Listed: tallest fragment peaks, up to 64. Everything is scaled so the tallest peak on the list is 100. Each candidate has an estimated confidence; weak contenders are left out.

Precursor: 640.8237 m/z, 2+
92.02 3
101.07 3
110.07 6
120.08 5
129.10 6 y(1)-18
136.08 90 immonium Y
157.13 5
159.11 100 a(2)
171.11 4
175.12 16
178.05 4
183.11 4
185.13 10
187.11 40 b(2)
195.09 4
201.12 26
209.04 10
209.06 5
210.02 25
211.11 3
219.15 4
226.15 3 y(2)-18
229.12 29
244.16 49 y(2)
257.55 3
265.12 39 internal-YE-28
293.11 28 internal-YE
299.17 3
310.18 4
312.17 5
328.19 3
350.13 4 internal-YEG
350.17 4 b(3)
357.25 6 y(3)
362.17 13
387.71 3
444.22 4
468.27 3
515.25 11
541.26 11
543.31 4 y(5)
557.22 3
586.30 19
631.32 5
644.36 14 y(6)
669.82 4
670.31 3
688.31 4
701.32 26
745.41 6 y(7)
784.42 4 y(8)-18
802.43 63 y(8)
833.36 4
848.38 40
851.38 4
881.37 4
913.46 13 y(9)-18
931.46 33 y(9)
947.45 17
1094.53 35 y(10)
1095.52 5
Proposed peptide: SVYEGTTGEIPK
Match probability: 0.99
Mods: none
Formula: C56H89N13O21
Monoisotopic mass: 1279.6296 Da
Precursor error: +2.5 ppm
Share of listed intensity explained: 60%
Cleavages seen: 8 of 11
Organism: Amycolatopsis mediterranei
Residues the ladder does not order: S1-V2, G8-E9, P11-K12

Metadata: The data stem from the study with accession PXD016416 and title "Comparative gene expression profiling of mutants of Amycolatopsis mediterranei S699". Organism of origin: Amycolatopsis mediterranei S699. Experimental condition: material: cells. The protease used was trypsin. Data acquired on Q Exactive.